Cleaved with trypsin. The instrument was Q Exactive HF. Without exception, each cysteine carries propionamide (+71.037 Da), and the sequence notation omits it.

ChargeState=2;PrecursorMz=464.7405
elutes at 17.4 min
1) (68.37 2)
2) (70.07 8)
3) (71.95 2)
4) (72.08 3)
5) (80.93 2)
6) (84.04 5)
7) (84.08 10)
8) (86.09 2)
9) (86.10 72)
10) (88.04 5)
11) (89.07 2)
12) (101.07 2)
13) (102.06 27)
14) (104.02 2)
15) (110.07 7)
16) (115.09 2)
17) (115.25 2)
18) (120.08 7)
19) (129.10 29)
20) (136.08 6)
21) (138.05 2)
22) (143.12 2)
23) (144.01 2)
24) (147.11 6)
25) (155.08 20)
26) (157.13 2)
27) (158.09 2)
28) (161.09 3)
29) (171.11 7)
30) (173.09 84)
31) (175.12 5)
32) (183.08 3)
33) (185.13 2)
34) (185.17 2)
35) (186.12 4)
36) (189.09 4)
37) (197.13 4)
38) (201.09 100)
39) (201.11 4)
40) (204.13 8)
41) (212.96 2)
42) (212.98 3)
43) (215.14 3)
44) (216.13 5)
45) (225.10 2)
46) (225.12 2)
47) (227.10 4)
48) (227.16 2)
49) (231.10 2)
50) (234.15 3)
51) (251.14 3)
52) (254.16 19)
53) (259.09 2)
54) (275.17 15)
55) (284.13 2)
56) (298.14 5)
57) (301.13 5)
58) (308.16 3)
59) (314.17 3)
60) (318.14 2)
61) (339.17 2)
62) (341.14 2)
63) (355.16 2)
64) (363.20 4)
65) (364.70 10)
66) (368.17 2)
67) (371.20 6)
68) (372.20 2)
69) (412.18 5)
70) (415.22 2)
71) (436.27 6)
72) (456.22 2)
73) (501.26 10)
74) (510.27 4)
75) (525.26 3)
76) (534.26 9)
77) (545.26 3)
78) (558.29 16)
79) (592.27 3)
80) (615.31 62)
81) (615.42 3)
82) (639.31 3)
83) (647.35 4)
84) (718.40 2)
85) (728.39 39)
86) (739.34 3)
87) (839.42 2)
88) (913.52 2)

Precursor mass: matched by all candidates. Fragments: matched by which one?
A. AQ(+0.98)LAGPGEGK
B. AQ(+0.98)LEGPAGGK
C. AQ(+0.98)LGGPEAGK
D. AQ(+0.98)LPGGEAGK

Chosen: C (AQ(+0.98)LGGPEAGK). Matched b and y ions by option: 8 for A, 8 for B, 13 for C and 10 for D.

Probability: 98%
Peak labels:
mz,ion
70.07,immonium P
84.04,immonium E-H2O
84.08,immonium K-NH3
86.10,immonium L/I
102.06,immonium E
129.10,y1-H2O
143.12,internal-LG-CO
147.11,y1
155.08,internal-GP
171.11,internal-LG
173.09,a2
183.08,b2-H2O
186.12,y2-H2O
201.09,b2
204.13,y2
227.10,internal-PE
251.14,y5 2+
275.17,y3
298.14,internal-PEA
308.16,y7 2+
314.17,b3
341.14,internal-GGPE
355.16,internal-GPEA
364.70,y8 2+
456.22,precursor-NH3 2+
501.26,y5
525.26,b6
558.29,y6
615.31,y7
728.39,y8
839.42,y9-H2O